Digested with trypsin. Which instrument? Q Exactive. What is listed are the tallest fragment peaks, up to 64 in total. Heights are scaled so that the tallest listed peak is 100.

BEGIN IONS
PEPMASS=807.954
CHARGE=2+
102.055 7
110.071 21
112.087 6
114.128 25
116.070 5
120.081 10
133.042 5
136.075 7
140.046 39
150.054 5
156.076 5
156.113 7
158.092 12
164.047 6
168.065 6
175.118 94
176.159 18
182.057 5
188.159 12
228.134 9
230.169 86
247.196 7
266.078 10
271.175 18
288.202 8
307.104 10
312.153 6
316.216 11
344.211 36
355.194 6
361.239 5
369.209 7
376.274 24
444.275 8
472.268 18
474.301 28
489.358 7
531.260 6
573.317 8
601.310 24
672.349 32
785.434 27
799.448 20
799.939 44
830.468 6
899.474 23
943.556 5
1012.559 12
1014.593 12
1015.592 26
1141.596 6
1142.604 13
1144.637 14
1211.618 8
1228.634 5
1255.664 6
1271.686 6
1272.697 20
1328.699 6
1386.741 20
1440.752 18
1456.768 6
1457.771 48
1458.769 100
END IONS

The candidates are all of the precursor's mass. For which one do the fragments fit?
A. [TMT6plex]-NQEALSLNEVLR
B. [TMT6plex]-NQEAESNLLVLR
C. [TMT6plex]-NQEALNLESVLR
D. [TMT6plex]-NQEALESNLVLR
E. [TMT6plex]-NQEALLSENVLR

It is C, [TMT6plex]-NQEALNLESVLR. Match counts for b and y ions: 12 for A, 10 for B, 16 for C, 12 for D and 12 for E.

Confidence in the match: 0.99
Fragment annotation: {"imm E": 102.055, "imm R-NH3": 112.087, "y1-NH3": 158.092, "y1": 175.118, "intact tag": 230.169, "y2-NH3": 271.175, "y2": 288.202, "a1": 316.216, "b1": 344.211, "a2": 444.275, "b2": 472.268, "y4": 474.301, "a3": 573.317, "b3": 601.310, "b4": 672.349, "b5": 785.434, "y7": 830.468, "b6": 899.474, "y8": 943.556, "b7": 1012.559, "y9": 1014.593, "b8": 1141.596, "b9-NH3": 1211.618, "b9": 1228.634, "y11": 1271.686}